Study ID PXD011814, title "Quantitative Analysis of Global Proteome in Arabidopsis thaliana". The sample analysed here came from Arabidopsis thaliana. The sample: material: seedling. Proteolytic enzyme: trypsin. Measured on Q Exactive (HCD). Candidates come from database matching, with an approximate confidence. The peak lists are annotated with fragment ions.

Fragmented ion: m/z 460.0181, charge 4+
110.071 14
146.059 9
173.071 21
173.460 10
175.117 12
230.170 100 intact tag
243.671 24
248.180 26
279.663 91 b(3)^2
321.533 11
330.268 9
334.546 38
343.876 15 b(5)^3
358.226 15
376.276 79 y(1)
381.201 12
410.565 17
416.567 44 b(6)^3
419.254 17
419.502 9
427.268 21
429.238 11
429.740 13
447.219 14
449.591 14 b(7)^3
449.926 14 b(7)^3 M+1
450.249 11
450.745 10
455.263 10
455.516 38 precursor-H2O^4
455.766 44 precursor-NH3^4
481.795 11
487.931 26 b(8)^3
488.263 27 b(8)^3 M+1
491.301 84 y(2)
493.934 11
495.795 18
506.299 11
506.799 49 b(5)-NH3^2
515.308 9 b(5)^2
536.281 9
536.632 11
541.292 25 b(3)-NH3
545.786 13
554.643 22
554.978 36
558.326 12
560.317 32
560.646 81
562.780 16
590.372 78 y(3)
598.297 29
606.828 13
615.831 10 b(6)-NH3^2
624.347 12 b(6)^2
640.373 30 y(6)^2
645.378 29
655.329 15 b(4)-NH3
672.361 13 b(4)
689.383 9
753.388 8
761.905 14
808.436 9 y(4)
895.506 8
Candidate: [+229.1629]-RGDNK[+229.1629]W[+31.9898]VDK[+229.1629] (90%)
Calculated monoisotopic mass: 1836.0462 Da
Bond coverage: 6 of 8
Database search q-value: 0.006